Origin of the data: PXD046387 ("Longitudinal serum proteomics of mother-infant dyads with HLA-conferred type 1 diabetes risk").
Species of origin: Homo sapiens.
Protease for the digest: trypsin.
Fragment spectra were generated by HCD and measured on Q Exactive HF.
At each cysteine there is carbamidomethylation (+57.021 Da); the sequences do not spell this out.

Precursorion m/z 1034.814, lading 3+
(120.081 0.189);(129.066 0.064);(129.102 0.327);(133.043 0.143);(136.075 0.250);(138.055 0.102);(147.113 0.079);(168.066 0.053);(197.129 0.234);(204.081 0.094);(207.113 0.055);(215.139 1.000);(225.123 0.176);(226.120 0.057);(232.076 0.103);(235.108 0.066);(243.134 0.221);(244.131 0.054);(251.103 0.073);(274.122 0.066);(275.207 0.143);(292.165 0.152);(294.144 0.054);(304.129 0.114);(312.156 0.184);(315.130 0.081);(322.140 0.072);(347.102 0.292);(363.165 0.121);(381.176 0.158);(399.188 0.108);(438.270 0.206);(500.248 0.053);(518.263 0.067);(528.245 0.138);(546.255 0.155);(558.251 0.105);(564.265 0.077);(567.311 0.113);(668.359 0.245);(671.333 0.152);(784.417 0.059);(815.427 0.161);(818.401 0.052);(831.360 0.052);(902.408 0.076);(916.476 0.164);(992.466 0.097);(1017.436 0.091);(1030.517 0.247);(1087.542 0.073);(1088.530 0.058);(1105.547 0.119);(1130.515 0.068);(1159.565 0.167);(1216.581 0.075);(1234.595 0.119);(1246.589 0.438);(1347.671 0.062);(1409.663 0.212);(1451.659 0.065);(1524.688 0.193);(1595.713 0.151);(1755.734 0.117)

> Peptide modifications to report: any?
Negative.

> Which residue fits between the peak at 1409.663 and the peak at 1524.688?
The step is 115.025; aspartate (D) has residue mass 115.027 and matches it.

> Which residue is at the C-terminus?
Lysine (K).

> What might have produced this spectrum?
  ELSSFIDKGQELCADYSENTFTEYKK [almost certain]

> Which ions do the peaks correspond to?
120.081 F immonium
129.102 y1-H2O
133.043 C(cam) immonium
136.075 Y immonium
147.113 y1
204.081 internal-CA-CO
207.113 internal-SF-CO
215.139 a2
225.123 b2-H2O
232.076 internal-CA
235.108 internal-SF
243.134 b2
251.103 internal-YS
274.122 internal-LC
275.207 y2
292.165 internal-YK
304.129 internal-SSF-H2O
312.156 b3-H2O
315.130 internal-GQE
322.140 internal-SSF
347.102 internal-CAD
363.165 internal-NTF
399.188 b4-H2O
438.270 y3
546.255 b5-H2O
564.265 b5
567.311 y4
668.359 y5
815.427 y6
916.476 y7
1030.517 y8
1087.542 b10-H2O
1088.530 b10-NH3
1105.547 b10
1159.565 y9
1216.581 b11-H2O
1234.595 b11
1246.589 y10
1347.671 b12
1409.663 y11
1524.688 y12
1595.713 y13
1755.734 y14

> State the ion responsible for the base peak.
You are looking at a2 at m/z 215.139, which corresponds to the first 2 residues (EL), charge 1+, minus CO.

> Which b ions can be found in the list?
b2, b5, b10, b11 and b12.

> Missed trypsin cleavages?
2; cleavage was missed after K8 and K25.

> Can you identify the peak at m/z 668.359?
The m/z 668.359 peak is y5, meaning the last 5 residues (TEYKK), charge 1+.